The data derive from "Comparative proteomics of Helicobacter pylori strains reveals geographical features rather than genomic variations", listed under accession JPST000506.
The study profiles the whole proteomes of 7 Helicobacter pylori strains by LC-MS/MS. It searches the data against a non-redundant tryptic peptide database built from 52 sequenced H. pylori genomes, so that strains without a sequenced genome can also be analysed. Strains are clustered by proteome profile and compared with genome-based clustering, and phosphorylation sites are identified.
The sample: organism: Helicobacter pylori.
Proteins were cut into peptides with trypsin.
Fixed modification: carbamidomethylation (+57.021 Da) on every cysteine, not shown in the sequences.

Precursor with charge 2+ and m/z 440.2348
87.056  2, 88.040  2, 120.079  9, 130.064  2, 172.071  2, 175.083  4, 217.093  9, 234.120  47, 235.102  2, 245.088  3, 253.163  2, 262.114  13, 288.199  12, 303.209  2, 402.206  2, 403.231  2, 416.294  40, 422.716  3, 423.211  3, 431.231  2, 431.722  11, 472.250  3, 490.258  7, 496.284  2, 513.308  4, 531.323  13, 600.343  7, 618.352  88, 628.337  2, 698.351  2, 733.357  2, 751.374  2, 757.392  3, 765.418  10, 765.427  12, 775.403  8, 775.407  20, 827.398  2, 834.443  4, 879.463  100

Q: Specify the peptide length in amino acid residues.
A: Peptide length = 7 residues.

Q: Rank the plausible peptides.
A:
- NFSDIRK	very high

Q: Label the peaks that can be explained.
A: 303.209 [y(2)+] | 416.294 [y(3)+] | 531.323 [y(4)+] | 618.352 [y(5)+] | 765.427 [y(6)+] | 262.114 [b(2)+] | 733.357 [b(6)+] | 513.308 [y(4)-H2O+] | 600.343 [y(5)-H2O+] | 245.088 [b(2)-NH3+] | 87.056 [a(1)+] | 234.120 [a(2)+] | 431.231 [precursor-H2O++] | 431.722 [precursor-NH3++] | 879.463 [precursor+] | 472.250 [int. SDIR] | 120.079 [imm F]

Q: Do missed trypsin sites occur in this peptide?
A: 1 missed: after R6.

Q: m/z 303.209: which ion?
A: m/z 303.209 represents y(2)+, namely the last 2 residues (RK), charge 1+.

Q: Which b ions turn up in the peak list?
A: b2 and b6.